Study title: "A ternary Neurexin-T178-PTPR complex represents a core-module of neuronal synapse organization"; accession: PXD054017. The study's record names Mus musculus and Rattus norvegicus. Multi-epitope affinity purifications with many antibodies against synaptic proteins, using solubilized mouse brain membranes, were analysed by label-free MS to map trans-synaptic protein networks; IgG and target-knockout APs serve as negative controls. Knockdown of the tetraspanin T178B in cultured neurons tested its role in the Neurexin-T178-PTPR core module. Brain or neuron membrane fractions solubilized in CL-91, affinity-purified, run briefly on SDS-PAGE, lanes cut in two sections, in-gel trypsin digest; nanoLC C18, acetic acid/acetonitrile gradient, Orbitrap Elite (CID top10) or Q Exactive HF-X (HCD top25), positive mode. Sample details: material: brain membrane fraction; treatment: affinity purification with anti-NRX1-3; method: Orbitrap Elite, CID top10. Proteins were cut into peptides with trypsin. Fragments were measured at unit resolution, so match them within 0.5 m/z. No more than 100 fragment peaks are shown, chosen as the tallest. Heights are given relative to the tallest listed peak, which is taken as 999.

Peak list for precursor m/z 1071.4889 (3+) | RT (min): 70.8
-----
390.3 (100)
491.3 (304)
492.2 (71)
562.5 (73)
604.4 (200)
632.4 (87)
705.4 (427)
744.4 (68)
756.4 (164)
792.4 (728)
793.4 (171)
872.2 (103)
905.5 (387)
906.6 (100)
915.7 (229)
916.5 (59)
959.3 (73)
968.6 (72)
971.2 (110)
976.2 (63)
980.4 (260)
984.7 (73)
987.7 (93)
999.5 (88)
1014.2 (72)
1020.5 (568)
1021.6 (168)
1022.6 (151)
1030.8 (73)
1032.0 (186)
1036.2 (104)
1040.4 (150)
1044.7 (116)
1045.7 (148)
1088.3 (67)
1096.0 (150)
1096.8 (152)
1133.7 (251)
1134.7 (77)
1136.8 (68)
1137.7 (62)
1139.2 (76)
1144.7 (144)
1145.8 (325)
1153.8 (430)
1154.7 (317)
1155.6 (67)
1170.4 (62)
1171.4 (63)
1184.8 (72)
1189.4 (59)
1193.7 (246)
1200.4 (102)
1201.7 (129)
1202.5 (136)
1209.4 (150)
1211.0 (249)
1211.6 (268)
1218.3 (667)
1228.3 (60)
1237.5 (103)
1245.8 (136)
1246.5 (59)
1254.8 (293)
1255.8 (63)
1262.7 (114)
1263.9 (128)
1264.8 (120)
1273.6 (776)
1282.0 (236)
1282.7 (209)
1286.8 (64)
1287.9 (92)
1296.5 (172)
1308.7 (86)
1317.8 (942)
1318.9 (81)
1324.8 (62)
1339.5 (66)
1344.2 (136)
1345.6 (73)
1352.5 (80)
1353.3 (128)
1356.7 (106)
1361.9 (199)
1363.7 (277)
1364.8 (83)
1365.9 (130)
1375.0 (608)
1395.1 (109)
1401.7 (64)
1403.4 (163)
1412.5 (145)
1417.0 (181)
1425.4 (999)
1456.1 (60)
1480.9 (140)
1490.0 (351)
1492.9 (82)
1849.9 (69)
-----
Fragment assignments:
390.3 y4+
491.3 y5+ +T
604.4 y6+ +I
705.4 y7+ +T
792.4 y8+ +S
905.5 y9+ +L
1020.5 y10+ +D
1133.7 y11+ +L
1262.7 y12+ +E
1363.7 y13+ +T
872.2 y16++ +HLE
915.7 y17++ +S
980.4 y18++ +E
1045.7 y19++ +M
1096.0 y20++ +T
1153.8 y21++ +D
1218.3 y22++ +E
1282.0 y23++ +Q
1317.8 y24++ +A
1375.0 y25++ +N
1425.4 y26++ +T
1490.0 y27++ +E
1849.9 b16+
1040.4 b18++ +TE
1211.0 b21++ +LDL
1254.8 b22++ +S
1361.9 b24++ +TI
1412.5 b25++ +T
1456.1 b26++ +S
971.2 y18-H2O++
1144.7 y21-H2O++
1308.7 y24-H2O++
1237.5 b11-NH3+
1145.8 b20-H2O++
1202.5 b21-NH3++ or b21-H2O++
492.2 y5+ iso1
793.4 y8+ iso1
906.6 y9+ iso1
1021.6 y10+ iso1
1134.7 y11+ iso1
1364.8 y13+ iso1
Suggested sequence: SFETNAQEDTMESHLETELDLSTITSAGR 0.99
Modifications: none; Chemical formula: C132H210N36O55S; Calculated monoisotopic mass: 3211.4463 Da; Explained intensity: 61%; Protein match: Leucine-rich repeat transmembrane neuronal protein 3 (Lrrtm3, Q8BZ81); Organism: Mus musculus